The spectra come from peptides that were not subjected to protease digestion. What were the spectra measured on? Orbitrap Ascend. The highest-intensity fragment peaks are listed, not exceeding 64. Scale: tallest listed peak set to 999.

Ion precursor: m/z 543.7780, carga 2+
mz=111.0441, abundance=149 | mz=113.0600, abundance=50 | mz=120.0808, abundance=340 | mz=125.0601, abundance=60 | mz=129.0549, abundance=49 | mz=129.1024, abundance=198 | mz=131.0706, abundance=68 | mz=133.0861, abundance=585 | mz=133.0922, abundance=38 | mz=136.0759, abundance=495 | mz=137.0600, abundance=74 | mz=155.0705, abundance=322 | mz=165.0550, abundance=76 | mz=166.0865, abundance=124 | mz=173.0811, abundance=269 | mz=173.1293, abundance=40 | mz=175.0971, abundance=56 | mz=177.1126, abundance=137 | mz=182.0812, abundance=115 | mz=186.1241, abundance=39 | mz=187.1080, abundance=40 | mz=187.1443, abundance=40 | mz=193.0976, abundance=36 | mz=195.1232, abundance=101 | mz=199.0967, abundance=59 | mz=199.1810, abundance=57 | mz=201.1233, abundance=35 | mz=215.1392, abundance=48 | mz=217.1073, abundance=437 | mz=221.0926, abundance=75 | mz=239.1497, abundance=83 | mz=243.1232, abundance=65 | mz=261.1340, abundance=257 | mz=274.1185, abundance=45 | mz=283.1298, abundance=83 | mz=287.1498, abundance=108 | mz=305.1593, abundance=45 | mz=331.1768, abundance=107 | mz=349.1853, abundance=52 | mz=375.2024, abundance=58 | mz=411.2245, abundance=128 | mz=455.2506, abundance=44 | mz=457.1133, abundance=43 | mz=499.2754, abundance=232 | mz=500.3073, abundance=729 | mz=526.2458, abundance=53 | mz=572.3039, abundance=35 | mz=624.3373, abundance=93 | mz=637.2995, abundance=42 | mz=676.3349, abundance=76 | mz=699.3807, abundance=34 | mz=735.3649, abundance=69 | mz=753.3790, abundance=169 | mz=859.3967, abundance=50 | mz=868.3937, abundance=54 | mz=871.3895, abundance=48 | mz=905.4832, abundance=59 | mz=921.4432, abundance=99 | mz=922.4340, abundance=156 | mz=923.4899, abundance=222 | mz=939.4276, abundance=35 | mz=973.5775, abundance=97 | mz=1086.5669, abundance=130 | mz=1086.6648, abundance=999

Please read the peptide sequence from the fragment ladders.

In neutral form, the 2+ precursor at m/z 543.7780 has a mass of 1085.541 Da.

y series (read from the C-terminus; start 19.018, water plus a proton):
y1 182.0812: +163.0634 = Y
y2 283.1298: +101.0486 = T
y3 411.2245: +128.0947 = K
y5 624.3373: +213.1128 = a gap, perhaps G + R, or N + V
y6 753.3790: +129.0417 = E
y8 923.4899: +170.1109 = a gap, perhaps A + V, or G + L/I
From the last y ion up to MH+: 163.06 = Y

b series, N-terminal end first, starting from the mass of a proton (1.007):
b2 221.0926: +220.0853 = a gap, perhaps G + Y
b ion 676.3349: +455.2423 = a gap that this step does not resolve
b ion 905.4832: +229.1483 = a gap, perhaps K + T
Taking water and the last b ion from MH+ leaves 163.05 = Y

Given the precursor mass, the b ion at 221.0926 and the y ion at 923.4899 break bonds that are 57.03 apart: G
Given the precursor mass, the b ion at 221.0926 and the y ion at 753.3790 break bonds that are 113.08 apart: L/I

These singly charged ions give only part of the sequence: YGLE(213.1128 Da)KTY. I and L are not distinguished.

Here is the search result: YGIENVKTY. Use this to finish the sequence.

213.1128 = NV (calculated 213.111)
The peptide's calculated mass is 1085.539 Da.

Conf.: very strong
Assigned peaks: 182.08 y1, 283.13 y2, 411.22 y3, 624.34 y5, 753.38 y6, 923.49 y8, 221.09 b2, 676.33 b6, 905.48 b8, 735.36 y6-18, 193.10 a2, 136.08 imm(Y)